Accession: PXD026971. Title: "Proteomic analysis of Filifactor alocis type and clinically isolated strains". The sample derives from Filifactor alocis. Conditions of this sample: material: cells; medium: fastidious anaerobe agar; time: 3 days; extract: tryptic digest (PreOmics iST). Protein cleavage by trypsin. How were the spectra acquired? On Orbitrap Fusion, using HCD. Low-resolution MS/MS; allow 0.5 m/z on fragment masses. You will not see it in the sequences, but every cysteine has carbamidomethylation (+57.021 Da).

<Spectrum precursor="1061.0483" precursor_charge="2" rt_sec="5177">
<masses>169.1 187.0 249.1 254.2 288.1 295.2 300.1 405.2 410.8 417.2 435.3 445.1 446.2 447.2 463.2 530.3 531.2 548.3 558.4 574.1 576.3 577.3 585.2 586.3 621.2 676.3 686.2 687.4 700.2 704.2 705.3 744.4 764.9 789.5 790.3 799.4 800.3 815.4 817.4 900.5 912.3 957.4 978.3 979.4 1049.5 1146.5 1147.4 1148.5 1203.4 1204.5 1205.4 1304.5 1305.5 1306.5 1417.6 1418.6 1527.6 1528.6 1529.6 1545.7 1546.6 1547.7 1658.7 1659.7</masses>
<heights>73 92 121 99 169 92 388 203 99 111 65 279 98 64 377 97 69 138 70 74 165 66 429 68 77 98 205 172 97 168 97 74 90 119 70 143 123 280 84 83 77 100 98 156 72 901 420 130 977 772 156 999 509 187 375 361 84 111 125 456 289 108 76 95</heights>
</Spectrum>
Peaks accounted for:
- b2-H2O, 169.1
- b2, 187.0
- y2, 288.1
- b3, 300.1
- y3, 417.2
- a4, 435.3
- b4-H2O, 445.1
- b4-H2O 13C, 446.2
- b4, 463.2
- y10^2, 574.1
- b5, 576.3
- b5 13C, 577.3
- y5, 585.2
- y5 13C, 586.3
- a6, 676.3
- b6-H2O or y6, 686.2
- y13-H2O^2, 700.2
- b6, 704.2
- b6 13C, 705.3
- b7-H2O, 799.4
- y7, 815.4
- b7, 817.4
- b8-H2O, 900.5
- b9-H2O, 957.4
- y8, 978.3
- y9, 1049.5
- y10, 1146.5
- y10 13C, 1147.4
- y11, 1203.4
- y11 13C, 1204.5
- y12, 1304.5
- y12 13C, 1305.5
- y13, 1417.6
- y13 13C, 1418.6
- y14-H2O, 1527.6
- y14-NH3, 1528.6
- y14-NH3 13C, 1529.6
- y14, 1545.7
- y14 13C, 1546.6
- y15, 1658.7
- y15 13C, 1659.7
Proposed sequence: EGIYIQLTGPAYETPAEIR
Probability correct: 99%
Modified residues: none
Elemental formula: C96H149N23O31
Calculated monoisotopic mass: 2120.0790 Da
Precursor mass error: +1.4 ppm
Intensity explained: 80%
Protein match: Purine nucleoside phosphorylase (HMPREF0389_01007, D6GQN2)
Protein positions: 182-200
Taxon: Filifactor alocis
Measured neutral mass: 2120.082 Da
Order not fixed by the main ion series: E1-G2, E13-T14, P15-A16, I18-R19